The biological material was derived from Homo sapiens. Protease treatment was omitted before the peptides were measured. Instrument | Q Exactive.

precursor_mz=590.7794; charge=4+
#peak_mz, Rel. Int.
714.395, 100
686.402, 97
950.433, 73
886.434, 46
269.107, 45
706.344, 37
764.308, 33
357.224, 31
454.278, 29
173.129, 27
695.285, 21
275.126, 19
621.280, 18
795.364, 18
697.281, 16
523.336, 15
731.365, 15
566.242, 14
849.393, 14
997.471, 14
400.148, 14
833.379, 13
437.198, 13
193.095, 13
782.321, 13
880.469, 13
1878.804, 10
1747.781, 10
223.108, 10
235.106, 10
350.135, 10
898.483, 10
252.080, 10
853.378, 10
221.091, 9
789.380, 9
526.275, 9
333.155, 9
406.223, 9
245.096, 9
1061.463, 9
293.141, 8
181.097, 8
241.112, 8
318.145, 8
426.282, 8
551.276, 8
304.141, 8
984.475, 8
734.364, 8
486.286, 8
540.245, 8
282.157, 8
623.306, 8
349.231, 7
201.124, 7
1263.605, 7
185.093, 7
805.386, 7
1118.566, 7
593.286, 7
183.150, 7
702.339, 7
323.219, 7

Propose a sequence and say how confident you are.
SIRPPYPSYGYEPM(ox)GGWLHH
P(correct): 99%

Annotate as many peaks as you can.
a2 173.129; b2 201.124; y2-H2O 275.126; internal GYE 350.135; b3 357.224; y3 406.223; a4 426.282; b4 454.278; y9^2+ 540.245; b10-NH3^2+ 551.276; a6 686.402; internal PSYGYE 697.281; y6 706.344; b6 714.395; y7-CH4SO 789.380; y7 853.378; b8-H2O 880.469; y8-CH4SO 886.434; b8 898.483; y8 950.433; y9-H2O 1061.463; b10 1118.566

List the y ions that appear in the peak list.
y3, y6, y7, y8 and y9.